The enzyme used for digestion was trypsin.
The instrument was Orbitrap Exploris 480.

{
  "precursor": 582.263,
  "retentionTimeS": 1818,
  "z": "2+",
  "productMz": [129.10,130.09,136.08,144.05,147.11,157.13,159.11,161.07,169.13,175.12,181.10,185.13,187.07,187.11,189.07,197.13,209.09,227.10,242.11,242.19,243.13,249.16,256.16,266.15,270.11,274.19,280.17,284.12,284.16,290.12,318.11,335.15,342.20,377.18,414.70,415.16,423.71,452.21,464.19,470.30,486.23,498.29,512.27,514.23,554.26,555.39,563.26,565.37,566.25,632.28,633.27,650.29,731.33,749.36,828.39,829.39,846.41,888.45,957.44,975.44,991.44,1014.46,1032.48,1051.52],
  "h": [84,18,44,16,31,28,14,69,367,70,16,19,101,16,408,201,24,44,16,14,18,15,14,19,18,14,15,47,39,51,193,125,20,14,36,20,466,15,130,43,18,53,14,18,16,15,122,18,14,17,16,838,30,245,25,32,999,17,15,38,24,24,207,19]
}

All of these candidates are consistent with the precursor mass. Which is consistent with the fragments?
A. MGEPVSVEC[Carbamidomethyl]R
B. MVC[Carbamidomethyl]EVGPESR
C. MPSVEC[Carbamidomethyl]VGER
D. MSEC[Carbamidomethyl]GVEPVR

Chosen: A (MGEPVSVEC[Carbamidomethyl]R). b and y ions matched in the spectrum: 13 for A, 2 for B, 2 for C and 3 for D.

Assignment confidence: 0.99
What each peak is: [(846.41, "y7"), (650.29, "y5"), (423.71, "y7(2+)"), (189.07, "b2"), (169.13, "internal-PV-CO"), (749.36, "y6"), (1032.48, "y9"), (197.13, "internal-PV"), (318.11, "b3"), (464.19, "y3"), (335.15, "y2"), (563.26, "y4"), (187.07, "internal-GE"), (175.12, "y1"), (161.07, "a2"), (290.12, "a3"), (284.12, "internal-GEP"), (227.10, "internal-EP"), (284.16, "internal-PVS"), (414.70, "y7-H2O(2+)"), (1014.46, "y9-H2O"), (209.09, "internal-EP-H2O"), (415.16, "b4"), (266.15, "internal-PVS-H2O"), (514.23, "b5"), (632.28, "y5-H2O"), (187.11, "internal-VS"), (957.44, "y8-H2O"), (159.11, "internal-VS-CO"), (512.27, "internal-PVSVE")]